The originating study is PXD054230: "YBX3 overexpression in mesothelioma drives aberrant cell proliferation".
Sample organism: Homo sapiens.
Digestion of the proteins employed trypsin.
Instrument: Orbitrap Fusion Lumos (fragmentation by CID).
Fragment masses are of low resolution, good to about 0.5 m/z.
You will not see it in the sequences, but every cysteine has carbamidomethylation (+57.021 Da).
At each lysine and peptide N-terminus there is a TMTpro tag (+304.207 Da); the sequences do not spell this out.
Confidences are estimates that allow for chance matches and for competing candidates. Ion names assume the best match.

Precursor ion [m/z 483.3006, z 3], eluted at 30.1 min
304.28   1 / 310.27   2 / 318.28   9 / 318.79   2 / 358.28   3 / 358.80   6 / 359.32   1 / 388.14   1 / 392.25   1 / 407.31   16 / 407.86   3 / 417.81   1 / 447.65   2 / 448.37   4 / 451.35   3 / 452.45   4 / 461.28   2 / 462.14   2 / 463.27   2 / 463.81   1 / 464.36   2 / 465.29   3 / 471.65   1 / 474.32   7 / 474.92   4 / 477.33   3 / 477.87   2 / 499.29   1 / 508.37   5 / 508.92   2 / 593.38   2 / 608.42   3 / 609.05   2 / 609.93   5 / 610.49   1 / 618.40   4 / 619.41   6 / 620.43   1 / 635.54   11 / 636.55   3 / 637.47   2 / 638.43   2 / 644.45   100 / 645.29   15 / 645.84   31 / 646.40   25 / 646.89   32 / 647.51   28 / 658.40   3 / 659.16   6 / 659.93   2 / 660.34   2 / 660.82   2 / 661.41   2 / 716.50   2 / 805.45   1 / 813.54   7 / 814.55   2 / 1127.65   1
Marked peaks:
b3²⁺: 318.28
y4²⁺: 358.80
y5²⁺: 407.31
b3-NH3: 618.40
y3: 619.41
y3+i: 620.43
b3: 635.54
b3+i: 636.55
y5: 813.54
y5+i: 814.55
Assignment: SSRPPPAK
Match confidence: very high, 99%
Mods: only the fixed ones | Chemical formula: C52[13C]14H112N14[15N]4O17 | Matched intensity: 16% | Bonds covered: 3 of 7 | Taxon: Homo sapiens | Residues the ladder does not order: S1-R3, P6-K8